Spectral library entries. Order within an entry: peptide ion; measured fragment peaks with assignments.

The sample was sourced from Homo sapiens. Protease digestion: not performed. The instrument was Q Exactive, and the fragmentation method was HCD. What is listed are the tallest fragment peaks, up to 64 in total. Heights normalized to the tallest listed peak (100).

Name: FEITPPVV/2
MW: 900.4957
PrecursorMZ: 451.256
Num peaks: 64
70.066 100 immonium P
72.081 94 immonium V
73.065 24
75.045 10
84.045 2 immonium E-H2O
86.097 18 immonium L/I
97.072 4
102.092 4
104.071 5
113.060 3
118.086 56 y(1)
119.049 13
120.081 11 immonium F
122.081 8
123.117 7
129.055 3
129.091 3
131.070 9
132.102 9
133.086 2
135.044 9
143.094 3
147.102 21
149.081 4
169.133 3 internal PV-CO
185.117 2
197.128 4 internal PV
202.107 4
203.126 2
203.140 3
212.139 3
215.139 4 internal IT
217.155 5 y(2)
221.138 2
234.177 3
249.124 8 a(2)
265.107 3
266.186 4
277.118 11 b(2)
280.658 23
281.103 3
285.650 9
294.181 19 internal PPV
294.655 15
302.196 2
314.207 2 y(3)
374.169 3
390.203 4 b(3)
395.230 3 internal TPPV
401.213 3
411.260 17 y(4)
473.241 10 b(4)-H2O
491.250 22 b(4)
544.276 6
570.293 11 b(5)-H2O
584.308 3
588.303 29 b(5)
599.307 2
667.344 5 b(6)-H2O
683.374 3
685.356 10 b(6)
757.420 6
766.414 4 b(7)-H2O
784.428 5 b(7)
How sure: 99%